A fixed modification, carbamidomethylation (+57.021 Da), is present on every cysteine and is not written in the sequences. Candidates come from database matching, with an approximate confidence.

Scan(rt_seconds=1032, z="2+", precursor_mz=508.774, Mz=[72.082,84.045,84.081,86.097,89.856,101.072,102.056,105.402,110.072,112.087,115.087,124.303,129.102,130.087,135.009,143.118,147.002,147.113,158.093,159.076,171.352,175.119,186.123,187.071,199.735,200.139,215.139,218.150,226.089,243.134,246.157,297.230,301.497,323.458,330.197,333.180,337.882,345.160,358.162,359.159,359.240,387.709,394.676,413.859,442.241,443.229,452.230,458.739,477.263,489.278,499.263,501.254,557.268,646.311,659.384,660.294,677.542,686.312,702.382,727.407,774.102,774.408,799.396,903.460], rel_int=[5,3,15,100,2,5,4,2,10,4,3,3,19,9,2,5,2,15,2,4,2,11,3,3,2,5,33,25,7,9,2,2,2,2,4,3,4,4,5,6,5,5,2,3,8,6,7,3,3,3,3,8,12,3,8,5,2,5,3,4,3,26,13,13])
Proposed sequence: IEDAVRN[Deamidated]AK
ID confidence: 0.99
PTMs: deamidation on N7 | Monoisotopic mass: 1015.5298 Da | Share of listed intensity explained: 70% | Cleavages seen: 7 of 8 | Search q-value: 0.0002 | Observed mass: 1015.533 Da | Residues the ladder does not order: A4-V5
Identified fragments: 86.10 immonium L/I | 215.14 a2 | 774.41 y7 | 218.15 y2 | 129.10 y1-H2O | 147.11 y1 | 84.08 immonium K-NH3 | 903.46 y8 | 799.40 b7 | 243.13 b2 | 130.09 y1-NH3 | 659.38 y6 | 442.24 internal DAVR | 452.23 y8++ | 443.23 y8-H2O++ | 387.71 y7++ | 358.16 b3 | 200.14 y2-H2O | 72.08 immonium V | 159.08 internal DA-CO | 112.09 immonium R-NH3 | 330.20 y6++ | 102.06 immonium E | 489.28 y4 | 187.07 internal DA | 333.18 y3 | 84.05 immonium E-H2O

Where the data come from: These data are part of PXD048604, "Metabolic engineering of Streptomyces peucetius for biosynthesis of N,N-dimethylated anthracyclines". The analysed material came from Streptomyces peucetius subsp. caesius. Proteins were subjected to digestion with trypsin. Spectra were recorded on Q Exactive HF using HCD fragmentation.